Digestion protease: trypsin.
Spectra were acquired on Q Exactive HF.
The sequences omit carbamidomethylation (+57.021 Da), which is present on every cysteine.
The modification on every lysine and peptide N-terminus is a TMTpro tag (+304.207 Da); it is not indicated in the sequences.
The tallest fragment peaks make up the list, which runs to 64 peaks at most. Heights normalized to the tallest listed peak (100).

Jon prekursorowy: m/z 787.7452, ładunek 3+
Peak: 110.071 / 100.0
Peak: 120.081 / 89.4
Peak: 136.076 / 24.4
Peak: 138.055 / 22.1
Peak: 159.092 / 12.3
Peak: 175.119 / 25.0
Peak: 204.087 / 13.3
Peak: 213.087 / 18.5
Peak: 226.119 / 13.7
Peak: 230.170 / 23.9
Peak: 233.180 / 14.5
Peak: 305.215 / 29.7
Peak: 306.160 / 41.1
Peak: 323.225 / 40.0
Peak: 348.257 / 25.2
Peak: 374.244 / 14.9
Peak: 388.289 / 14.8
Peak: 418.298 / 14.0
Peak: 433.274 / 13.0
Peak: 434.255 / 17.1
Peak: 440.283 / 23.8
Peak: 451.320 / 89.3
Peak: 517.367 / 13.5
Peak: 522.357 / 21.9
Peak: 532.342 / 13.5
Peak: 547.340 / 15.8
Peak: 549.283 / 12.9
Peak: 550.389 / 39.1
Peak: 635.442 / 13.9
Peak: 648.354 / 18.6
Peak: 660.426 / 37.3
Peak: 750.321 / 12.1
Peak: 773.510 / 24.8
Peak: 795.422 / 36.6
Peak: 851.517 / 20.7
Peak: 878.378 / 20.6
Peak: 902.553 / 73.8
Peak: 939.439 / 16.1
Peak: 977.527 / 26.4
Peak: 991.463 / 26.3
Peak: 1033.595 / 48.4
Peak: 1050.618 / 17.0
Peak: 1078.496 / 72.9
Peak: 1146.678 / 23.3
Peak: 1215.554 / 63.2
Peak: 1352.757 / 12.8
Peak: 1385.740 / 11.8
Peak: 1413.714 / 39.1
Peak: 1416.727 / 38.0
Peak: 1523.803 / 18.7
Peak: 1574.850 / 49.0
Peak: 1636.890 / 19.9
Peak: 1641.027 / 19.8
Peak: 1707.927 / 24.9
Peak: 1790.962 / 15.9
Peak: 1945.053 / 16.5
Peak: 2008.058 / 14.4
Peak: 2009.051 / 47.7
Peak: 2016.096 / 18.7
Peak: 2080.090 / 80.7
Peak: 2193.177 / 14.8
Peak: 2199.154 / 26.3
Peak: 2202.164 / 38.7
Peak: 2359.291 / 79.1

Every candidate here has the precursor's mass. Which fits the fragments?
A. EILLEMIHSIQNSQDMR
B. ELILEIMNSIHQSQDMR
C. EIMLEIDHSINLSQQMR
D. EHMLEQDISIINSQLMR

(A)

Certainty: high
Identified fragments: 110.071 Imm-H, 175.119 y1, 305.215 cleaved tag, 306.160 y2, 434.255 b1, 547.340 b2, 660.426 b3, 750.321 y6, 773.510 b4, 878.378 y7, 902.553 b5, 991.463 y8, 1033.595 b6, 1078.496 y9, 1146.678 b7, 1215.554 y10, 1352.757 b9-H2O